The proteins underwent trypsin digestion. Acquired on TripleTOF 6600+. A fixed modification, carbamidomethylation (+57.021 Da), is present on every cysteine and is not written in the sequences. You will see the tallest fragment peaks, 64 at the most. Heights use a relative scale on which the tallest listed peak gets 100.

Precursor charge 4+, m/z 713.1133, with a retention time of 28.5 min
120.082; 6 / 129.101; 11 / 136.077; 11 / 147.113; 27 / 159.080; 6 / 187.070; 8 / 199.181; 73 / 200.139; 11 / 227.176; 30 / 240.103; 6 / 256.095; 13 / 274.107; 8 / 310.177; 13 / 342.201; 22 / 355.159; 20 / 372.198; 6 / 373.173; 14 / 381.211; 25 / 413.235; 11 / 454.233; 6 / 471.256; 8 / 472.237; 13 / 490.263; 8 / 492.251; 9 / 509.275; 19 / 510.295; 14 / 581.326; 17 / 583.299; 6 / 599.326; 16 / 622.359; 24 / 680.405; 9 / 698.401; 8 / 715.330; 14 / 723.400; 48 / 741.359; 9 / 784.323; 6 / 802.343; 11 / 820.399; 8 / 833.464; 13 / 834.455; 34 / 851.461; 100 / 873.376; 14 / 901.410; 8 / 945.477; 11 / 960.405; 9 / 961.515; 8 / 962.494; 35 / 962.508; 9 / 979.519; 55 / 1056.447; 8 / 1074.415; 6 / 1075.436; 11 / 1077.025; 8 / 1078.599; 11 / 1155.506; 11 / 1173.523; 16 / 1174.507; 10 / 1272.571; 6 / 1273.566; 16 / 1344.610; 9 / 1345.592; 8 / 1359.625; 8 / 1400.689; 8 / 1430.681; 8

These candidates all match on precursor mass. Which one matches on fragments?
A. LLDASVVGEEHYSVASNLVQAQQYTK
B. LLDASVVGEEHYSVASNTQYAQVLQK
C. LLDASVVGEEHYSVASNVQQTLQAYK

Option C. Matching the b and y ions to the spectrum gives 7 for A, 7 for B and 15 for C.

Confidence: 0.99
Fragment assignments:
  851.461 y7
  199.181 a2
  979.519 y8
  723.400 y6
  962.494 y8-17
  227.176 b2
  147.113 y1
  381.211 y3
  622.359 y5
  342.201 b3
  509.275 y4
  581.326 b6-18
  373.173 internal DASV
  310.177 y2
  833.464 y7-18
  129.101 y1-18
  136.077 imm. Y
  413.235 b4
  1078.599 y9
  492.251 y4-17
  680.405 b7-18
  741.359 b14-18^2
  1400.689 b13
  187.070 internal DA
  961.515 y8-18
  471.256 internal QQTL
  490.263 y8^2
  698.401 b7
  820.399 b16-18^2